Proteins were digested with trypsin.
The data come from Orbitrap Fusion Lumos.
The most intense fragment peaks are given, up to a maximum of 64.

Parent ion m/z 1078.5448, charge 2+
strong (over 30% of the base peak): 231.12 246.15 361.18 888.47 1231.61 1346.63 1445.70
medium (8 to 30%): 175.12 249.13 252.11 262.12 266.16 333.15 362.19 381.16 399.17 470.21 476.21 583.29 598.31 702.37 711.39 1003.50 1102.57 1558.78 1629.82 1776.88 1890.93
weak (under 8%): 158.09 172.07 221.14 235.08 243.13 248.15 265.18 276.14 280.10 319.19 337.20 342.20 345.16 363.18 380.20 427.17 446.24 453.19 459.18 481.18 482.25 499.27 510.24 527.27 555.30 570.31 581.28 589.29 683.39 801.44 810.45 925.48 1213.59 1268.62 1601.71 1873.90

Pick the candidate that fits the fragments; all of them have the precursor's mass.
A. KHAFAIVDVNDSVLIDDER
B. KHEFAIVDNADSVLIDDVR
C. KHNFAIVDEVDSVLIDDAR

Candidate C, KHNFAIVDEVDSVLIDDAR. b and y ions matched in the spectrum: 5 for A, 4 for B and 25 for C.

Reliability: 99%
Matched peaks:
| m/z | ion |
|---|---|
| 158.09 | y(1)-NH3 |
| 175.12 | y(1) |
| 246.15 | y(2) |
| 248.15 | b(2)-H2O |
| 249.13 | b(2)-NH3 |
| 252.11 | internal HN |
| 262.12 | internal NF |
| 266.16 | b(2) |
| 333.15 | internal NFA |
| 342.20 | internal LID |
| 361.18 | y(3) |
| 362.19 | b(3)-H2O |
| 363.18 | b(3)-NH3 |
| 380.20 | b(3) |
| 399.17 | internal HNF |
| 446.24 | internal NFAI |
| 459.18 | y(4)-NH3 |
| 470.21 | internal HNFA |
| 476.21 | y(4) |
| 499.27 | a(4) |
| 510.24 | b(4)-NH3 |
| 527.27 | b(4) |
| 570.31 | a(5) |
| 581.28 | b(5)-NH3 |
| 589.29 | y(5) |
| 598.31 | b(5) |
| 683.39 | a(6) |
| 702.37 | y(6) |
| 711.39 | b(6) |
| 801.44 | y(7) |
| 810.45 | b(7) |
| 888.47 | y(8) |
| 925.48 | b(8) |
| 1003.50 | y(9) |
| 1102.57 | y(10) |
| 1213.59 | y(11)-H2O |
| 1231.61 | y(11) |
| 1268.62 | b(11) |
| 1346.63 | y(12) |
| 1445.70 | y(13) |
| 1558.78 | y(14) |
| 1629.82 | y(15) |
| 1776.88 | y(16) |
| 1873.90 | y(17)-NH3 |
| 1890.93 | y(17) |